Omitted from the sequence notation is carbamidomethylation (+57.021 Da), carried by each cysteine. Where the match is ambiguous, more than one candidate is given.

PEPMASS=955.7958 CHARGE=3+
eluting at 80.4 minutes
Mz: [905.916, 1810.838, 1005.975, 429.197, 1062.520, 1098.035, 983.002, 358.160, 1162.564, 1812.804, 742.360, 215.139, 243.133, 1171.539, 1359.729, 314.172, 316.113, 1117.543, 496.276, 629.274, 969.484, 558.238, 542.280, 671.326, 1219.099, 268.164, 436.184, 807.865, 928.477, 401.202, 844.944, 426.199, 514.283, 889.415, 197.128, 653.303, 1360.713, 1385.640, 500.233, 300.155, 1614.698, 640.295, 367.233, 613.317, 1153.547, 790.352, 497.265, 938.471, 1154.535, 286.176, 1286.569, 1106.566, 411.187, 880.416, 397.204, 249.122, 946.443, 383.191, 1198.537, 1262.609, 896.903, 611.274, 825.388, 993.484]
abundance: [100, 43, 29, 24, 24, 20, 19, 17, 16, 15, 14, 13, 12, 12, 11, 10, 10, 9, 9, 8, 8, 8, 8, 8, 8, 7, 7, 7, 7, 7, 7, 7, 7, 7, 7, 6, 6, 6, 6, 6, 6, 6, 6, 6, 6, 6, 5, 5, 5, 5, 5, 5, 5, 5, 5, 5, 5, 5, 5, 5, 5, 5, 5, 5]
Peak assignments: 436.184 = y3, 969.484 = y7, 1171.539 = y9, 1286.569 = y10, 1385.640 = y11, 1614.698 = y13, 807.865 = y13 2+, 1810.838 = y15, 905.916 = y15 2+, 1005.975 = y17 2+, 1062.520 = y18 2+, 1098.035 = y19 2+, 1162.564 = y20 2+, 1219.099 = y21 2+, 243.133 = b2, 358.160 = b3, 429.197 = b4, 542.280 = b5, 671.326 = b6, 742.360 = b7, 896.903 = y15-H2O 2+, 946.443 = y16-H2O 2+, 411.187 = b4-H2O, 215.139 = a2, 401.202 = a4, 514.283 = a5, 197.128 = VP internal, 268.164 = ALT-H2O internal, 286.176 = ALT internal, 300.155 = DAL internal, 314.172 = ALE internal, 316.113 = EDA internal, 426.199 = PVND internal, 640.295 = PVNDVD internal
Suggested sequence: IEDALEALTVPVNDVDSDRTYLCEK [almost certain]
Monoisotopic mass: 2864.3750 Da; Mass error: -3.3 ppm; Cleavages seen: 14 of 24; Protein match: Leucine-rich PPR motif-containing protein, mitochondrial (A0A7M7LV84); Position in protein: 767-791; Protein's organism: Nasonia vitripennis; Measured neutral mass: 2864.366 Da; Order taken from the database: I1-E2, T9-V10, P11-V12, N13-D14, S17-D18, R19-L22, C23-K25

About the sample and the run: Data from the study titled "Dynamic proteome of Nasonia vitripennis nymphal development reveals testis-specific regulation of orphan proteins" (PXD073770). Sample species: Nasonia vitripennis. Protease: trypsin. These spectra were measured on Q Exactive HF.